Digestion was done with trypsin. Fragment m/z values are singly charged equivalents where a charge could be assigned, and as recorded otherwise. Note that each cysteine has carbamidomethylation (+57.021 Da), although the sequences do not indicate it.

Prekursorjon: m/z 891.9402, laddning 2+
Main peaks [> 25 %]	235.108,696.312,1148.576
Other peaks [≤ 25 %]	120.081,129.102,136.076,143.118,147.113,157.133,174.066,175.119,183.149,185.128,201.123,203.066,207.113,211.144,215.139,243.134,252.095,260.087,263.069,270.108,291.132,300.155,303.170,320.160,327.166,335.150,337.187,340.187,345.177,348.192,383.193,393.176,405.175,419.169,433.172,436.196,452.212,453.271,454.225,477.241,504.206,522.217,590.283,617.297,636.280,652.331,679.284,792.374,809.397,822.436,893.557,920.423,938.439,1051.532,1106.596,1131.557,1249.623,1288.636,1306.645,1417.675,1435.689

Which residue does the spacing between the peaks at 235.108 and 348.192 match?
The spacing comes out at 113.084. That corresponds to leucine or isoleucine (L/I), residue mass 113.084.

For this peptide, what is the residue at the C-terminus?
Residue: arginine (R).

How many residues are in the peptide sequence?
15 amino acid residues.

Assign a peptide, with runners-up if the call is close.
YALEGTPIELPYTCR
Confidence: 99%
Close rivals: none in contention

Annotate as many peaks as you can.
- 175.119: y1
- 335.150: y2
- 436.196: y3
- 696.312: y5
- 809.397: y6
- 938.439: y7
- 1051.532: y8
- 1148.576: y9
- 1249.623: y10
- 1306.645: y11
- 1435.689: y12
- 235.108: b2
- 348.192: b3
- 419.169: y3-NH3
- 679.284: y5-NH3
- 792.374: y6-NH3
- 920.423: y7-H2O
- 1131.557: y9-NH3
- 1288.636: y11-H2O
- 1417.675: y12-H2O
- 617.297: b6-H2O
- 207.113: a2
- 157.133: int. AL-CO
- 183.149: int. PI-CO
- 185.128: int. AL
- 211.144: int. PI
- 215.139: int. LE-CO
- 243.134: int. LE
- 300.155: int. LEG
- 340.187: int. PIE
- 453.271: int. PIEL
- 136.076: Y immonium